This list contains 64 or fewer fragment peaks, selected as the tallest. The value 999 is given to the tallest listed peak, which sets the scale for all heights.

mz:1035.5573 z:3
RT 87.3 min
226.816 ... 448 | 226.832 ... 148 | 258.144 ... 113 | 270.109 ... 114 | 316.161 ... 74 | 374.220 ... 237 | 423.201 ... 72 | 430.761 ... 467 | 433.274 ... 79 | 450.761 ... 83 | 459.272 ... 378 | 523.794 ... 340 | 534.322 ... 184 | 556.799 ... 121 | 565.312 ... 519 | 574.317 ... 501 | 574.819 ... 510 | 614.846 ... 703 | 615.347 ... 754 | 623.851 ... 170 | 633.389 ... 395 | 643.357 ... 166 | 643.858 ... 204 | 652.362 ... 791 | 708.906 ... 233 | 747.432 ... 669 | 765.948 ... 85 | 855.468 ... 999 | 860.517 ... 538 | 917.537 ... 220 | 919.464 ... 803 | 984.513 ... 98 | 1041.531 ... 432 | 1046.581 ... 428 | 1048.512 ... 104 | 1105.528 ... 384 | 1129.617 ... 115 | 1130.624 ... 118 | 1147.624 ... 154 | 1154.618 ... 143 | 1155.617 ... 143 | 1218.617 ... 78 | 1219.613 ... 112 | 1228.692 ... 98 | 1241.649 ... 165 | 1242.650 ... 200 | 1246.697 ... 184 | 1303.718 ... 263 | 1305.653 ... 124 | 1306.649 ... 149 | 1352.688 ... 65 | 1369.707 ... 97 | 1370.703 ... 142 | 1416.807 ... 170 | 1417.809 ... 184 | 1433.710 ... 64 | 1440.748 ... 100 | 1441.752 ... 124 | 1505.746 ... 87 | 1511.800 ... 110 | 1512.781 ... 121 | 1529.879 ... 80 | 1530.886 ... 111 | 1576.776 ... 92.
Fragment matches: y3 +TM[+15.9949]R 423.201; y8 919.464; y9 +E 1048.512; y10 +G 1105.528; y11 +I 1218.617; y12 +S 1305.653; y13 +Q 1433.710; b2 +[+304.2071]-GA 433.274; b3 +T 534.322; b4 +V 633.389; b5 +N 747.432; b6 +L 860.517; b7 +G 917.537; b8 +E 1046.581; b9 +T 1147.624; b10 +V 1246.697; b11 +G 1303.718; b12 +I 1416.807; b13 +I 1529.879; y8-CH4SO 855.468; y9-CH4SO 984.513; y10-CH4SO 1041.531; y11-CH4SO 1154.618; y12-CH4SO 1241.649; y13-CH4SO 1369.707; y14-CH4SO 1440.748; b9-H2O 1129.617; b10-H2O 1228.692; TVG internal 258.144; b9-H2O isotope 1130.624; y11-CH4SO isotope 1155.617; y11 isotope 1219.613; y12-CH4SO isotope 1242.650; y12 isotope 1306.649; y13-CH4SO isotope 1370.703; b12 isotope 1417.809; y14-CH4SO isotope 1441.752; b13 isotope 1530.886
First choice: [+304.2071]-GATVNLGETVGIIAAQSIGEPGTQLTM[+15.9949]R, 0.99
Modified residues: a TMTpro tag on the N-terminus and oxidation on M27 | Molecular formula: C126[13C]7H227N35[15N]2O45S | Calculated mass: 3103.6508 Da | Mass error: -0.2 ppm | Share of listed intensity explained: 53% | Backbone bonds with an ion: 19 of 27 | Protein: DNA-directed RNA polymerase subunit beta' (rpoC, Q6MJ10) | Protein positions: 892-919 | Organism: Bdellovibrio bacteriovorus | Measured neutral mass: 3103.650 Da

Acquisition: Sampled organism(s): Bdellovibrio bacteriovorus HD100. Recorded for this sample: strain: HD100 and K-12 MG1655; material: cell pellet; genotype: wild type; medium: Ca/HEPES buffer. Digestion enzyme: trypsin. Note that the instrument was Orbitrap Fusion Lumos.